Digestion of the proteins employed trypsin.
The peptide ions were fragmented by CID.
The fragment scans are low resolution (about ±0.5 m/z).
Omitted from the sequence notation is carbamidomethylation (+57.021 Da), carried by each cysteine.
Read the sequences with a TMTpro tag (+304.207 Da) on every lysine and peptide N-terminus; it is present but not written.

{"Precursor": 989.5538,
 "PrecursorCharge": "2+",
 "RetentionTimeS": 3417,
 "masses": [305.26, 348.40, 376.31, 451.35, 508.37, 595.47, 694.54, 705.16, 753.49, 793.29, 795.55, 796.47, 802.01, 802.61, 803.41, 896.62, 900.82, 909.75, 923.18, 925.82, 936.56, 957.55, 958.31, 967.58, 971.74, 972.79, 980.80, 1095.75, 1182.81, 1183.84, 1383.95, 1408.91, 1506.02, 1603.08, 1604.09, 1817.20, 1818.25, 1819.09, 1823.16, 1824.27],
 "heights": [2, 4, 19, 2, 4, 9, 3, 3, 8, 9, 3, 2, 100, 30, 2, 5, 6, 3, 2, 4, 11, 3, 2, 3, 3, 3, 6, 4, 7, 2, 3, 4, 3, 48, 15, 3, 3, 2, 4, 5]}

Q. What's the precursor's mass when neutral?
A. The neutral mass is 1977.093 Da, from (m/z − 1.00728) × 2.

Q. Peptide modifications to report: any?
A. No modification to report.

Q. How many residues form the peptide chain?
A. 13 residues in total.

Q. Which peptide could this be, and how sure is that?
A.
#1 APPPESWNTVSGK - 99%

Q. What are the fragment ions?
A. 451.35 -> y1 | 508.37 -> y2 | 595.47 -> y3 | 694.54 -> y4 | 795.55 -> y5 | 909.75 -> y6 | 1095.75 -> y7 | 1182.81 -> y8 | 1408.91 -> y10 | 705.16 -> y10++ | 1506.02 -> y11 | 753.49 -> y11++ | 1603.08 -> y12 | 802.01 -> y12++ | 376.31 -> b1 | 1383.95 -> b10 | 793.29 -> y12-H2O++ | 348.40 -> a1 | 980.80 -> p-H2O++ | 1604.09 -> y12 M+1

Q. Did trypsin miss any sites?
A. No site was missed.